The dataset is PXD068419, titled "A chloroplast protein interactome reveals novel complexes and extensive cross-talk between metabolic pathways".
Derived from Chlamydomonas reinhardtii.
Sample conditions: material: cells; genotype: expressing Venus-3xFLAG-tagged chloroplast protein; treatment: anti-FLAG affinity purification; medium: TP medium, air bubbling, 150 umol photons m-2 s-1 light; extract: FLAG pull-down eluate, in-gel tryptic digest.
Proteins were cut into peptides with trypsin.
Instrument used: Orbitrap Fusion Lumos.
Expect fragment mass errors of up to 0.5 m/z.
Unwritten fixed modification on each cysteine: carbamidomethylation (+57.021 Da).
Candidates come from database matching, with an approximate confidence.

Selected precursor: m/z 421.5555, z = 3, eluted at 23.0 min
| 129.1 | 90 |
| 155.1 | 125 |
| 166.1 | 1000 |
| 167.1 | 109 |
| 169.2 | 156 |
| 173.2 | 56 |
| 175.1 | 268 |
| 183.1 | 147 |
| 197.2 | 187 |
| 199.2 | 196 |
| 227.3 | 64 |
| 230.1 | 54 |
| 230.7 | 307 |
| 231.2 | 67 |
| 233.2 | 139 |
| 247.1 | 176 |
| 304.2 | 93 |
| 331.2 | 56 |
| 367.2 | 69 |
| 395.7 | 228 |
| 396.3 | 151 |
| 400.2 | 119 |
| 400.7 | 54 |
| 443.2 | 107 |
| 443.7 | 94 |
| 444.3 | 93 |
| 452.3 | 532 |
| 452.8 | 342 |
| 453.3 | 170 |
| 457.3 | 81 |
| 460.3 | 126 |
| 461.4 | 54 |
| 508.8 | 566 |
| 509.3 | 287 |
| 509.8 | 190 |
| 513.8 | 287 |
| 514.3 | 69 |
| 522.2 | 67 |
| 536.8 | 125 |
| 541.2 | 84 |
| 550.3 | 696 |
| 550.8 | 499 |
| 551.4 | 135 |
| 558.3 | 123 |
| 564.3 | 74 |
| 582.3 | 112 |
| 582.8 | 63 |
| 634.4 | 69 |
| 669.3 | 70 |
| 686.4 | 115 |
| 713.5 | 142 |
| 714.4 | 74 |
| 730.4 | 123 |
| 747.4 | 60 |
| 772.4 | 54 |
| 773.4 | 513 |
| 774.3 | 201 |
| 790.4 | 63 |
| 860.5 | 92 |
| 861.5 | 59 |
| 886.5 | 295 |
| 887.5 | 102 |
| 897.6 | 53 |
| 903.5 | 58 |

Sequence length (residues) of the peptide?
Residue count: 10.

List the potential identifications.
VM[Oxidation]ILSQDRER, high, 99%

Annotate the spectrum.
y1 (175.1) | y3++ (230.7) | b2 (247.1) | y2 (304.2) | y6++ (395.7) | y3-NH3 or y7-H2O++ (443.2) | y7++ (452.3) | y3 (460.3) | y8++ (508.8) | y4-NH3 (558.3) | y9++ (582.3) | y6-H2O (772.4) | y6 (790.4) | y7 (903.5)

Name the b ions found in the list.
b2.

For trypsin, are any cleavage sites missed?
1: after R8.

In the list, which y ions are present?
y1, y2, y3, y6, y7, y8 and y9.